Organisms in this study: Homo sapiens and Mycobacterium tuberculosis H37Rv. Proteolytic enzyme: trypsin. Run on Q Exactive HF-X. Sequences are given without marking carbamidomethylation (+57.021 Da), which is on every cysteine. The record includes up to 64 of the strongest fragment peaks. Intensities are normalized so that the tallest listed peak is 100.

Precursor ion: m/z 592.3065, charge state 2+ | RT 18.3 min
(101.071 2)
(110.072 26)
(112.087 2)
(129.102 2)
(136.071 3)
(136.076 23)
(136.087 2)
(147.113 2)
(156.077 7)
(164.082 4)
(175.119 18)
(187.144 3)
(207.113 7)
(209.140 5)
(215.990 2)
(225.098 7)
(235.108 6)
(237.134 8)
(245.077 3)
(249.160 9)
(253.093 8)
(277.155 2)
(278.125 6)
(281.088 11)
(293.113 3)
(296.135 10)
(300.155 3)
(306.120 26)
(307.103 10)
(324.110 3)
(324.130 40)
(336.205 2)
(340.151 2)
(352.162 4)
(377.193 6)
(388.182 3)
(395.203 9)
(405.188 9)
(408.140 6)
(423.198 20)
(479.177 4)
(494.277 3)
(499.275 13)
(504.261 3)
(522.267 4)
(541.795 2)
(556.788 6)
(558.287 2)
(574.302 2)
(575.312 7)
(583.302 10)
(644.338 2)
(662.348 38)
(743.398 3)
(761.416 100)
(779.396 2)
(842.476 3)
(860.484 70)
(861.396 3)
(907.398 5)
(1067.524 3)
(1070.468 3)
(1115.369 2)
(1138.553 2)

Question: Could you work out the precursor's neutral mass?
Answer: 1182.598 Da; that is (m/z − 1.00728) times 2.

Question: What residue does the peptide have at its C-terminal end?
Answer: It is arginine (R).

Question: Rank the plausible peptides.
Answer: AN[+0.9840]HVVSGITER (prob. 99%)

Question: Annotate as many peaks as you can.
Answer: 110.072 -> immonium H; 112.087 -> immonium R-NH3; 175.119 -> y1; 209.140 -> HV-CO internal; 225.098 -> N[+0.9840]H-CO internal; 237.134 -> HV internal; 253.093 -> N[+0.9840]H internal; 296.135 -> a3; 306.120 -> b3-H2O; 307.103 -> b3-NH3; 324.130 -> b3; 336.205 -> HVV internal; 352.162 -> N[+0.9840]HV internal; 388.182 -> y3-NH3; 395.203 -> a4; 405.188 -> b4-H2O; 423.198 -> b4; 499.275 -> y9^2; 504.261 -> b5-H2O; 522.267 -> b5; 556.788 -> y10^2; 558.287 -> y5-NH3; 575.312 -> y5; 583.302 -> precursor-H2O^2; 644.338 -> y6-H2O; 662.348 -> y6; 743.398 -> y7-H2O; 761.416 -> y7; 842.476 -> y8-H2O; 860.484 -> y8

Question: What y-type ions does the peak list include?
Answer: y1, y5, y6, y7, y8, y9 and y10.

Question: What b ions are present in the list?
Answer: b3, b4 and b5.

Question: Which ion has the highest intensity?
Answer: At m/z 761.416: y7, corresponding to the last 7 residues (VSGITER), charge 1+.

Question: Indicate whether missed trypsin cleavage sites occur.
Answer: No.